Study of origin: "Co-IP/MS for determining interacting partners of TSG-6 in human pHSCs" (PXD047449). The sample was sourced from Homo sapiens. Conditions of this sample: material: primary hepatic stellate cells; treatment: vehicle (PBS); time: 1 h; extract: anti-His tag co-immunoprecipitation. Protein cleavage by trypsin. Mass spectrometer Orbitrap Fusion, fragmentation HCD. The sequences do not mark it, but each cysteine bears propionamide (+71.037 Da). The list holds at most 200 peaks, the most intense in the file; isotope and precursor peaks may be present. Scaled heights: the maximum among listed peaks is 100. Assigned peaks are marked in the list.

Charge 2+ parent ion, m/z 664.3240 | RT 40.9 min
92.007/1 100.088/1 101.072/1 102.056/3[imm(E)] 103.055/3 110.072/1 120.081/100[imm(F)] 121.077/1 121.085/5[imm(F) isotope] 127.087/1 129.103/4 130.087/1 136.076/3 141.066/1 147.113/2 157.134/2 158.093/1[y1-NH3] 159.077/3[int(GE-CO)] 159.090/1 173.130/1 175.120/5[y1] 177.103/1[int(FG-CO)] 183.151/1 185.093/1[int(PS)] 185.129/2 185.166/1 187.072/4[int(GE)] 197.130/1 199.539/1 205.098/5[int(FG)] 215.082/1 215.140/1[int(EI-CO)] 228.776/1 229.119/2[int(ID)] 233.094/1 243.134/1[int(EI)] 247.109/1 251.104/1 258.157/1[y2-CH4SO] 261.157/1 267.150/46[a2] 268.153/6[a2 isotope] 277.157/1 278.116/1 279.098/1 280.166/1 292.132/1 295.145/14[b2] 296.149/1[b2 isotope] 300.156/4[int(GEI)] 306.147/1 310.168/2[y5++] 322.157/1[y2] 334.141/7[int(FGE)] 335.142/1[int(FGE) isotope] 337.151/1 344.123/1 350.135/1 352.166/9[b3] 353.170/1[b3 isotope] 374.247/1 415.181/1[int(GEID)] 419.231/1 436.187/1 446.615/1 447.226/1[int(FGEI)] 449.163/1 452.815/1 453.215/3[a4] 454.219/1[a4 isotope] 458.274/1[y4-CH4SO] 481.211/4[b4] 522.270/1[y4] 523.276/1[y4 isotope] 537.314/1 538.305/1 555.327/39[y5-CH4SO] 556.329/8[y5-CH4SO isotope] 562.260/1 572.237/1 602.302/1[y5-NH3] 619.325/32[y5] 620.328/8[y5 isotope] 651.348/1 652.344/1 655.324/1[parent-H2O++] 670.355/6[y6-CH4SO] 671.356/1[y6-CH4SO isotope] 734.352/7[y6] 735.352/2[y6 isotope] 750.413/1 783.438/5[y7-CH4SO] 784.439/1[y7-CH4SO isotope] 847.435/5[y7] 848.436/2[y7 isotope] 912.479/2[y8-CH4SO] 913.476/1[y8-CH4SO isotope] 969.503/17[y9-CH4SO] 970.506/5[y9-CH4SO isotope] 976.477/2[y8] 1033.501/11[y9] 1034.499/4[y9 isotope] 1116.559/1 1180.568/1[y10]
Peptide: FFGEIDPSLM[Oxidation]R
Est. probability: 99%
Mods: oxidation on M10; Elemental formula: C60H90N14O18S; Monoisotopic mass: 1326.6278 Da; Precursor error: +4.2 ppm; Intensity explained: 89%; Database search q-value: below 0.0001; Protein match: Voltage-dependent calcium channel subunit alpha-2/delta-1 (CACNA2D1, P54289); Position in protein: 874-884; Measured neutral mass: 1326.633 Da